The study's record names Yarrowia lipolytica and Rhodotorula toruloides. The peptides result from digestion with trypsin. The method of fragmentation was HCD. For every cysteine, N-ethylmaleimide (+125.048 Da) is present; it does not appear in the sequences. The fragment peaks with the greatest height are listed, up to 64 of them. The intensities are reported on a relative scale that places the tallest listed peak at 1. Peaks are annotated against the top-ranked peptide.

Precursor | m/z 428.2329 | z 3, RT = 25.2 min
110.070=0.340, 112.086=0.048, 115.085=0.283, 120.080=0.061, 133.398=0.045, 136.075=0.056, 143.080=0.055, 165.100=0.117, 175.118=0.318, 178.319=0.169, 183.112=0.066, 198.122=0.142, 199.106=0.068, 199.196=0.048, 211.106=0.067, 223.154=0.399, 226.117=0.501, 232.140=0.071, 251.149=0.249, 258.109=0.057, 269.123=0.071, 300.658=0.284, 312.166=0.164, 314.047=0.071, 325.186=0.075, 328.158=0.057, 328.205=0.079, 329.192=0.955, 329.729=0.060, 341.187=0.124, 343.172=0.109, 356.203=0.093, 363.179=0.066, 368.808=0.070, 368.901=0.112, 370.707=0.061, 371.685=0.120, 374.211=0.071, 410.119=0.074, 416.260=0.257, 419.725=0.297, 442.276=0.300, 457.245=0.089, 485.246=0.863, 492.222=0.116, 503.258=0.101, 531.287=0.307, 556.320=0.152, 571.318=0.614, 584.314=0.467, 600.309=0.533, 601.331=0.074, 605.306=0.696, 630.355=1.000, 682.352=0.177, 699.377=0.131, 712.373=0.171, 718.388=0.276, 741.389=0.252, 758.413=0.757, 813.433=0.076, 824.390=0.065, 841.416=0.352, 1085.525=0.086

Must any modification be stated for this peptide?
No reportable modification.

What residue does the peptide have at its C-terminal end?
R, that is, arginine.

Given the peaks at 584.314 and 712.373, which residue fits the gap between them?
A gap of 128.059 fits glutamine (Q), residue mass 128.059.

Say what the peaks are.
329.192,y3
485.246,b4
571.318,y5
584.314,b5
841.416,b7
175.118,y1
442.276,y4
682.352,y6-NH3
712.373,b6
312.166,y3-NH3
556.320,a5
699.377,y6
341.187,y6-H2O^2+
165.100,y3^2+
356.203,b3
328.205,a3
232.140,y2
824.390,b7-NH3
112.086,Imm-R-NH3

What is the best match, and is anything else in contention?
RQAEVQELPGR
P(correct): 99%
Alternatives: nothing close

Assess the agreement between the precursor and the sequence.
Error -1.6 ppm vs. calculated m/z 428.2336.

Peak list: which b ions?
b3, b4, b5, b6 and b7.

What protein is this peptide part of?
Large ribosomal subunit protein eL42 (FGENESH: predicted gene_12.275, A0A0K3CKR0, Rhodotorula toruloides), residues 387 to 397; it is shared, with other genes numbering 1.

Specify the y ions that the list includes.
y1, y2, y3, y4, y5 and y6.